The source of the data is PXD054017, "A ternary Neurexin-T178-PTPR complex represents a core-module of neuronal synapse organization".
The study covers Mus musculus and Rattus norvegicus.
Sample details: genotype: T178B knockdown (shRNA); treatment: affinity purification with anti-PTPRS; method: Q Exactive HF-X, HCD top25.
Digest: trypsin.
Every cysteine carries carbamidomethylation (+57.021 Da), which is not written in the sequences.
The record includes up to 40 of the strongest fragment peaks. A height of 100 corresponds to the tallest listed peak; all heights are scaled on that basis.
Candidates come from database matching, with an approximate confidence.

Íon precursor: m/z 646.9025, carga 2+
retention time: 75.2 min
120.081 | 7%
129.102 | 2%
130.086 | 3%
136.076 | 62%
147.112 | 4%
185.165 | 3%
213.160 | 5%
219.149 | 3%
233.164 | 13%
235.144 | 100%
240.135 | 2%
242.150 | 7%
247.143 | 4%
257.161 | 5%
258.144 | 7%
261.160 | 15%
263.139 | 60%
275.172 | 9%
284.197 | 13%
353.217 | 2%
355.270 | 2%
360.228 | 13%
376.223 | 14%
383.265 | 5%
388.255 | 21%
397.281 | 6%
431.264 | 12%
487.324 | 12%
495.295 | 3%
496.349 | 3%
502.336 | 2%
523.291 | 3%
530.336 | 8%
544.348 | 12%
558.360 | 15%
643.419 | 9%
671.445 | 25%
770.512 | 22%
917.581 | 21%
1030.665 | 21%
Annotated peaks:
235.144,a2
136.076,Imm-Y
263.139,b2
671.445,y6
770.512,y7
917.581,y8
1030.665,y9
388.255,y3
558.360,y5
261.160,LF internal
376.223,b3
360.228,VLF internal
284.197,VLA internal
233.164,LF-CO internal
487.324,y4
431.264,FVLA internal
275.172,y2
242.150,LQ internal
258.144,y2-NH3
120.081,Imm-F
397.281,LAVL internal
257.161,y2-H2O
213.160,VL internal
383.265,VLAV internal
147.112,y1
247.143,FV internal
219.149,FV-CO internal
185.165,VL-CO internal
523.291,b4
495.295,a4
130.086,y1-NH3
129.102,y1-H2O
Ranking:
1) YVLFVLAVLQK, probability 99%
Modified residues: none | Formula: C65H105N13O14 | Calculated mass: 1291.7904 Da | Precursor error: +0.0 ppm | Intensity explained: 93% | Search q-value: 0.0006 | Observed mass: 1291.790 Da | Order taken from the database: Y1-V2